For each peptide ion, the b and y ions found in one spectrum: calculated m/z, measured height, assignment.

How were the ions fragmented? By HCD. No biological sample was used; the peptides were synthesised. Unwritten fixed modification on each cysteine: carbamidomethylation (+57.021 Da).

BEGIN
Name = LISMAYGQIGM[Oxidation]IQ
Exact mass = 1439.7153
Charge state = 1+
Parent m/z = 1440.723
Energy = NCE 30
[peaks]
(147.076,16) "y1"
(227.175,20) "b2"
(260.160,83) "y2"
(314.207,37) "b3"
(407.196,27) "y3"
(445.248,13) "b4"
(464.217,48) "y4"
(516.285,64) "b5"
(577.301,69) "y5"
(679.348,52) "b6"
(705.360,25) "y6"
(736.370,22) "b7"
(762.381,43) "y7"
(864.428,100) "b8"
(925.445,26) "y8"
(977.512,48) "b9"
(1034.534,18) "b10"
END

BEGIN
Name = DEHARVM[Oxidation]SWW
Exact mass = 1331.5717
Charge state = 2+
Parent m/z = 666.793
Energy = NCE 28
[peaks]
(205.097,68) "y1"
(354.675,2) "b6++"
(382.136,44) "b3"
(391.176,32) "y2"
(428.193,27) "b7++"
(453.173,15) "b4"
(471.709,68) "b8++"
(478.208,7) "y3"
(544.758,100) "y8++"
(564.748,100) "b9++"
(609.274,37) "b5"
(625.244,5) "y4"
(708.342,22) "b6"
(724.312,2) "y5"
(855.378,41) "b7"
(880.413,20) "y6"
(942.410,46) "b8"
(951.451,39) "y7"
(1088.509,10) "y8"
(1128.489,54) "b9"
END

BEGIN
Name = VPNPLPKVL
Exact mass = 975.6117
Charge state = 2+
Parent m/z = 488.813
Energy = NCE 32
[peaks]
(132.102,12) "y1"
(197.128,20) "b2"
(231.170,19) "y2"
(311.171,15) "b3"
(333.731,10) "y6++"
(359.265,4) "y3"
(373.732,33) "b7++"
(390.753,6) "y7++"
(408.224,5) "b4"
(423.266,7) "b8++"
(439.279,54) "y8++"
(456.318,100) "y4"
(521.308,28) "b5"
(569.402,8) "y5"
(618.361,3) "b6"
(666.455,88) "y6"
(746.456,20) "b7"
(780.498,25) "y7"
(845.524,2) "b8"
(877.551,9) "y8"
END

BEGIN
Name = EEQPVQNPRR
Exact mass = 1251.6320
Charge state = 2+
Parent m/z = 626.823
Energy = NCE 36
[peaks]
(175.119,70) "y1"
(259.092,23) "b2"
(335.691,4) "y5++"
(387.151,23) "b3"
(428.273,16) "y3"
(433.751,100) "y7++"
(484.204,1) "b4"
(497.781,75) "y8++"
(542.316,11) "y4"
(562.302,61) "y9++"
(583.272,5) "b5"
(670.374,14) "y5"
(769.443,6) "y6"
(866.495,66) "y7"
(994.554,2) "y8"
(1078.528,27) "b9"
END

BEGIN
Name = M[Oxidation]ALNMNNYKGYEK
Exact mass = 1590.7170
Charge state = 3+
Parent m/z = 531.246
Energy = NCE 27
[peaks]
(147.113,16) "y1"
(219.080,26) "b2"
(276.155,4) "y2"
(332.164,16) "b3"
(451.224,4) "y7++"
(496.240,21) "y4"
(508.246,13) "y8++"
(573.766,33) "y9++"
(624.335,16) "y5"
(630.788,100) "y10++"
(687.330,93) "y11++"
(722.848,43) "y12++"
(901.441,4) "y7"
(1015.484,9) "y8"
(1146.525,4) "y9"
END

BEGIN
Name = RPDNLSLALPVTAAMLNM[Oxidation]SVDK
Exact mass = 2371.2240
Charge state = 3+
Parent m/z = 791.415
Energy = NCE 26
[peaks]
(147.113,5) "y1"
(262.140,10) "y2"
(342.177,2) "b6++"
(361.208,2) "y3"
(369.188,2) "b3"
(398.719,4) "b7++"
(434.238,22) "b8++"
(448.240,4) "y4"
(477.225,2) "y8++"
(490.780,17) "b9++"
(512.744,3) "y9++"
(539.306,13) "b10++"
(588.840,6) "b11++"
(595.276,4) "y5"
(598.786,2) "y11++"
(639.364,10) "b12++"
(674.883,8) "b13++"
(683.347,2) "b6"
(696.847,35) "y13++"
(709.319,27) "y6"
(710.401,21) "b14++"
(753.389,4) "y14++"
(775.922,2) "b15++"
(796.431,10) "b7"
(822.403,29) "y7"
(832.464,2) "b16++"
(867.468,41) "b8"
(953.443,27) "y8"
(963.003,5) "b18++"
(980.552,100) "b9"
(1024.480,29) "y9"
(1095.517,16) "y10"
(1176.674,8) "b11"
(1196.565,26) "y11"
(1277.721,1) "b12"
(1295.633,5) "y12"
(1348.758,2) "b13"
(1392.686,25) "y13"
(1419.795,2) "b14"
END

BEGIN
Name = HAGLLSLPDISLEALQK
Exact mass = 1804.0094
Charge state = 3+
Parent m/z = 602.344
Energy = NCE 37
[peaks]
(147.113,20) "y1"
(209.103,61) "b2"
(266.125,24) "b3"
(275.171,35) "y2"
(290.166,3) "b6++"
(351.213,28) "y6++"
(379.209,77) "b4"
(388.255,32) "y3"
(451.271,3) "y8++"
(459.293,53) "y4"
(492.293,57) "b5"
(557.311,16) "y10++"
(579.325,95) "b6"
(588.335,53) "y5"
(613.853,1) "y11++"
(692.409,70) "b7"
(701.419,42) "y6"
(770.453,4) "y14++"
(788.451,100) "y7"
(789.462,39) "b8"
(901.535,34) "y8"
(904.489,41) "b9"
(1016.562,35) "y9"
(1017.573,23) "b10"
(1104.605,5) "b11"
(1113.615,30) "y10"
END

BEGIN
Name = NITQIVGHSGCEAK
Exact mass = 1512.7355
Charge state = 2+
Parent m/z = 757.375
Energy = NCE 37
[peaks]
(147.113,14) "y1"
(218.150,23) "y2"
(228.134,84) "b2"
(329.182,29) "b3"
(347.193,4) "y3"
(394.671,4) "y7++"
(423.182,5) "y8++"
(457.241,17) "b4"
(472.716,6) "y9++"
(507.223,12) "y4"
(529.258,4) "y10++"
(564.245,31) "y5"
(570.325,11) "b5"
(584.282,4) "b11++"
(593.288,2) "y11++"
(643.812,5) "y12++"
(651.277,70) "y6"
(788.336,38) "y7"
(845.357,100) "y8"
(944.425,87) "y9"
(1057.510,43) "y10"
(1167.557,7) "b11"
(1185.568,8) "y11"
(1286.616,35) "y12"
(1296.600,3) "b12"
END

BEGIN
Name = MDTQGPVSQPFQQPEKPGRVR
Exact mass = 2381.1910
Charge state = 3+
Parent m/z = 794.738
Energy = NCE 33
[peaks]
(175.119,12) "y1"
(247.075,17) "b2"
(348.122,8) "b3"
(469.780,5) "y8++"
(584.363,7) "y5"
(712.458,6) "y6"
(719.899,50) "y12++"
(783.929,6) "y13++"
(827.445,43) "y14++"
(876.979,8) "y15++"
(925.505,58) "y16++"
(938.553,5) "y8"
(954.016,100) "y17++"
(1018.045,12) "y18++"
(1068.569,12) "y19++"
(1126.083,7) "y20++"
END

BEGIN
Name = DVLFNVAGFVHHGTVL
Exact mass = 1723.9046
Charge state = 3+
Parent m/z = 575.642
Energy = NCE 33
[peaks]
(132.102,25) "y1"
(215.103,100) "b2"
(231.170,9) "y2"
(328.187,18) "b3"
(483.761,3) "y9++"
(519.280,10) "y10++"
(526.298,19) "y5"
(568.814,8) "y11++"
(589.298,2) "b5"
(625.836,14) "y12++"
(663.357,18) "y6"
(688.366,2) "b6"
(699.370,15) "y13++"
(755.912,11) "y14++"
(762.426,9) "y7"
(909.494,5) "y8"
(966.516,29) "y9"
(1037.553,37) "y10"
(1136.621,7) "y11"
(1250.664,5) "y12"
END

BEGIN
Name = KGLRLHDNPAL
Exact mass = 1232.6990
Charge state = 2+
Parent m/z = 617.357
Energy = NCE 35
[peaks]
(132.102,7) "y1"
(186.124,2) "b2"
(203.139,6) "y2"
(300.192,43) "y3"
(353.230,6) "b6++"
(410.743,17) "b7++"
(414.235,6) "y4"
(455.309,7) "b4"
(467.764,100) "b8++"
(468.257,45) "y8++"
(516.291,50) "b9++"
(551.809,47) "b10++"
(568.393,4) "b5"
(705.452,10) "b6"
(820.479,33) "b7"
(934.522,52) "b8"
(935.506,24) "y8"
(1105.611,23) "y10"
END

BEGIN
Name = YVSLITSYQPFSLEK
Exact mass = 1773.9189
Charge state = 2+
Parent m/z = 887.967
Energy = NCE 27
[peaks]
(147.113,5) "y1"
(263.139,25) "b2"
(276.155,8) "y2"
(350.171,21) "b3"
(389.239,6) "y3"
(463.255,18) "b4"
(476.271,9) "y4"
(576.339,12) "b5"
(600.301,2) "y10++"
(623.340,2) "y5"
(656.843,2) "y11++"
(677.387,5) "b6"
(713.385,1) "y12++"
(720.393,57) "y6"
(764.419,2) "b7"
(848.451,10) "y7"
(927.482,1) "b8"
(1011.515,23) "y8"
(1055.541,4) "b9"
(1098.547,35) "y9"
(1199.594,100) "y10"
(1299.662,1) "b11"
(1312.678,37) "y11"
(1425.762,7) "y12"
(1512.794,25) "y13"
(1628.821,1) "b14"
END

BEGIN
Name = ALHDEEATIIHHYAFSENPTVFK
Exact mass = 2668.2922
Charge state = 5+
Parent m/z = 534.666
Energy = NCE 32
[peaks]
(147.113,39) "y1"
(185.128,6) "b2"
(219.111,5) "b4++"
(294.181,80) "y2"
(296.179,92) "y5++"
(322.187,38) "b3"
(348.153,8) "b6++"
(383.672,7) "b7++"
(393.250,47) "y3"
(434.196,7) "b8++"
(437.214,24) "b4"
(494.297,55) "y4"
(510.916,8) "b13+++"
(534.595,21) "b14+++"
(566.257,43) "b5"
(583.618,7) "b15+++"
(591.350,100) "y5"
(612.629,7) "b16+++"
(615.809,11) "b11++"
(684.339,37) "b12++"
(695.299,76) "b6"
(705.393,10) "y6"
(720.351,3) "y12++"
(765.870,24) "b13++"
(766.337,58) "b7"
(783.378,9) "y20+++"
(801.389,50) "b14++"
(834.436,5) "y7"
(845.423,6) "y14++"
(867.384,25) "b8"
(874.923,16) "b15++"
(918.439,6) "b16++"
(921.468,4) "y8"
(980.468,10) "b9"
(982.961,7) "b17++"
(1052.529,4) "y18++"
(1068.536,3) "y9"
(1093.552,11) "b10"
(1230.611,10) "b11"
END